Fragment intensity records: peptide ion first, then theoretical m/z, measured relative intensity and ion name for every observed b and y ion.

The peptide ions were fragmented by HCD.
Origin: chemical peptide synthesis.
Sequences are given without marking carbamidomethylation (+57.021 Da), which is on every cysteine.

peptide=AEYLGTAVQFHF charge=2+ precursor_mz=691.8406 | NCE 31
201.087 70% b2
303.145 37% y2
364.150 82% b3
450.214 19% y3
477.234 5% b4
510.269 1% y9++
534.256 3% b5
578.272 17% y4
591.801 1% y10++
635.304 1% b6
677.341 18% y5
706.341 1% b7
748.378 21% y6
805.409 1% b8
849.425 19% y7
906.447 100% y8
1019.531 33% y9
1182.594 14% y10

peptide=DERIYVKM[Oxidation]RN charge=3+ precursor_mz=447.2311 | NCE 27
282.650 33% y4++
289.162 13% y2
332.184 20% y5++
339.166 13% b5++
401.178 20% b3
413.716 13% y6++
436.197 93% y3
514.262 73% b4
548.308 7% y8++
564.292 87% y4
663.361 20% y5
677.325 100% b5
776.394 60% b6

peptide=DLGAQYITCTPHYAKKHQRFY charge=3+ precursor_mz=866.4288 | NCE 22
229.118 20% b2
286.140 30% b3
357.177 30% b4
485.235 20% b5
648.299 20% b6
737.889 10% y11++
761.383 10% b7
868.428 20% y13++
918.952 100% y14++
975.494 80% y15++
1057.025 90% y16++
1121.055 60% y17++
1185.084 30% y19++

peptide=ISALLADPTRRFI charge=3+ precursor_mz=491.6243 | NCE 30
132.102 3% y1
201.123 9% b2
272.160 5% b3
385.245 2% b4
395.240 52% y6++
452.754 1% y7++
488.272 11% y8++
544.814 23% y9++
601.356 21% y10++
636.875 58% y11++
671.385 5% b12++
680.391 100% y12++
789.473 1% y6

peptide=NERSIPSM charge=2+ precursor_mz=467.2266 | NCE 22
150.058 19% y1
237.090 7% y2
244.093 1% b2
300.659 1% b5++
334.143 66% y3
349.185 17% b6++
392.701 7% b7++
487.226 2% b4
600.310 100% b5
690.360 3% y6
697.363 2% b6
784.395 26% b7

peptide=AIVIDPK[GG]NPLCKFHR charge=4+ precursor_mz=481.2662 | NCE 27
175.119 5% y1
185.128 27% b2
284.197 8% b3
294.174 1% y4++
312.178 2% y2
319.841 2% y7+++
374.190 2% y5++
397.281 1% b4
430.732 2% y6++
459.246 5% y3
470.919 71% y10+++
479.258 14% y7++
509.261 14% y11+++
512.308 2% b5
536.279 12% y8++
546.956 13% y12+++
579.979 14% y13+++
587.341 4% y4
588.343 1% b10++
657.348 6% y9++
705.875 100% y10++
747.372 9% y5
763.388 83% y11++
819.930 14% y12++
860.456 1% y6
957.509 5% y7
1071.552 3% y8

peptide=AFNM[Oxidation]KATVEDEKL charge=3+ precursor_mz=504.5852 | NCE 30
132.102 9% y1
219.113 44% b2
260.197 34% y2
304.647 3% b5++
333.156 7% b3
340.165 6% b6++
366.692 5% y6++
389.239 41% y3
390.689 10% b7++
417.216 9% y7++
480.191 6% b4
504.266 72% y4
516.782 9% y9++
562.258 10% b10++
590.300 24% y10++
608.286 8% b5
633.309 75% y5
647.321 100% y11++
679.323 11% b6
720.856 22% y12++
732.377 27% y6
780.371 19% b7
833.425 20% y7
879.439 4% b8
904.462 20% y8
1032.557 11% y9

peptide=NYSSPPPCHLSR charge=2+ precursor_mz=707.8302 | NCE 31
175.119 5% y1
262.151 4% y2
278.114 44% b2
365.146 9% b3
375.235 2% y3
385.192 6% y6++
433.719 36% y7++
452.178 1% b4
482.245 80% y8++
512.294 4% y4
525.761 8% y9++
549.230 2% b5
569.277 1% y10++
650.809 2% y11++
672.325 2% y5
769.377 20% y6
866.430 47% y7
963.483 100% y8
1050.515 35% y9
1137.547 51% y10

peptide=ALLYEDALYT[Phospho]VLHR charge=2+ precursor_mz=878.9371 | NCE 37
175.119 54% y1
185.128 100% b2
298.213 53% b3
312.178 28% y2
425.262 48% y3
524.330 36% y4
705.345 13% y5
1052.530 16% y8

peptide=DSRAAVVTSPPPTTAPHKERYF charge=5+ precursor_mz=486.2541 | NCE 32
166.086 48% y1
251.124 4% b5++
300.659 3% b6++
350.193 5% b7++
359.167 4% b3
371.698 5% y5++
400.717 6% b8++
430.204 7% b4
440.227 12% y6++
444.233 4% b9++
449.567 3% y11+++
481.917 24% y12+++
488.754 28% y7++
501.242 61% b5
514.268 31% y13+++
524.272 10% y8++
574.796 13% y9++
600.310 100% b6
605.323 6% b18+++
614.293 12% y4
625.320 17% y10++
648.338 3% b19+++
673.846 54% y11++
699.378 17% b7
700.371 8% b20+++
722.373 45% y12++
742.388 15% y5
770.899 12% y13++
771.410 13% y21+++
800.426 3% b8
814.415 4% y14++
879.447 5% y6
976.500 24% y7
1047.537 3% y8

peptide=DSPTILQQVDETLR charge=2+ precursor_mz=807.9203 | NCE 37
175.119 30% y1
203.066 5% b2
288.203 6% y2
300.119 4% b3
389.251 16% y3
401.167 17% b4
514.251 6% b5
518.293 42% y4
627.335 4% b6
633.320 23% y5
732.389 30% y6
860.447 39% y7
988.506 52% y8
1101.590 100% y9
1214.674 21% y10
1315.722 12% y11
1412.774 3% y12

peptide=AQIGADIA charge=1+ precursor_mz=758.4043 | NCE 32
200.103 100% b2
203.139 4% y2
313.187 24% b3
370.208 15% b4
441.246 9% b5
556.273 28% b6
559.309 11% y6
669.357 8% b7

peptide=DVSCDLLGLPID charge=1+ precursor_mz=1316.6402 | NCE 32
215.103 11% b2
247.129 8% y2
302.135 13% b3
344.182 100% y3
462.165 32% b4
577.192 48% b5
690.276 49% b6
803.360 15% b7
860.382 60% b8
973.466 10% b9

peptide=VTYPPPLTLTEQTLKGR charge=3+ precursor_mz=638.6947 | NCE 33
175.119 2% y1
201.123 9% b2
232.140 3% y2
360.235 3% y3
466.762 2% y8++
473.319 2% y4
523.304 2% y9++
573.828 5% y10++
574.367 5% y5
630.370 3% y11++
678.896 28% y12++
702.426 6% y6
727.422 100% y13++
775.949 51% y14++
831.468 5% y7
857.480 3% y15++
932.516 9% y8
1045.600 4% y9
1146.648 6% y10
1259.732 3% y11
1356.785 12% y12
1453.837 5% y13